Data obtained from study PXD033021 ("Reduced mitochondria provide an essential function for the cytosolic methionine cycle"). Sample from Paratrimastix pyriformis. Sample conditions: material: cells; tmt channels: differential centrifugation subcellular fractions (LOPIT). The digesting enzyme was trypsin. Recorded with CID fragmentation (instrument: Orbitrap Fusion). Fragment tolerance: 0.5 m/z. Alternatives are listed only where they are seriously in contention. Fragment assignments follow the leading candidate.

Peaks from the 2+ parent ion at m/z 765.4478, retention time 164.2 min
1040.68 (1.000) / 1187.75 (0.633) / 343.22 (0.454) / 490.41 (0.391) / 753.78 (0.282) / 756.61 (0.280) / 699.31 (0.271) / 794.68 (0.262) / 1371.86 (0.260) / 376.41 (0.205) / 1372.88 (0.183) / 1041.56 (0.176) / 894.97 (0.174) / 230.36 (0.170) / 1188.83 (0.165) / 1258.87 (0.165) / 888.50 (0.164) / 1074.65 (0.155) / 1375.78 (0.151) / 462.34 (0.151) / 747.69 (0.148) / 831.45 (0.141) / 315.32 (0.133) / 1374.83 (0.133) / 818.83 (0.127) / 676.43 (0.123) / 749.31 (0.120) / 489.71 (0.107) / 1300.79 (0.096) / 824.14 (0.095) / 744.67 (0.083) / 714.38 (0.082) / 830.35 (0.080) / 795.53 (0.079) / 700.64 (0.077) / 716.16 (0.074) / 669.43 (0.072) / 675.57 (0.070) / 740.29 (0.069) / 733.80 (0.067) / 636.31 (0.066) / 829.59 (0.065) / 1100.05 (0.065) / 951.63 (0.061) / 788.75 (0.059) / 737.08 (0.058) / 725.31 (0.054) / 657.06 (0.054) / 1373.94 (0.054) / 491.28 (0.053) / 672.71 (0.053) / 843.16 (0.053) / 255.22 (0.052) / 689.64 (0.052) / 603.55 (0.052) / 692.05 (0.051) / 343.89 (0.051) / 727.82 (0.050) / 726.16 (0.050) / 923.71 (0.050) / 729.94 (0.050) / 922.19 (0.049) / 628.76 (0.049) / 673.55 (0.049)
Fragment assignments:
- y6, 699.31
- y7 +M, 830.35
- y9 +PL, 1040.68
- b2 +(+229.16)-LF, 490.41
- b4 +PL, 700.64
- b5 +M, 831.45
- b6 +G, 888.50
- b7 +W, 1074.65
- b9 +IA, 1258.87
- y2-NH3, 255.22
- a1, 315.32
- a2, 462.34
- y3 or b1, 343.22
- y10 or b8, 1187.75
- precursor-H2O^2, 756.61
- b2+i, 491.28
- y9+i, 1041.56
Assignment: (+229.16)-LFPLMGWIAPR 99%
Modified residues: a TMT 6/10/11-plex tag on the N-terminus; Error: +1.3 ppm; Share of listed intensity explained: 49%; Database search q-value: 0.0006; From protein: Cation-chloride cotransporter (PAPYR_11835, A0ABQ8U6Q1); Species: Paratrimastix pyriformis; Neutral mass: 1528.881 Da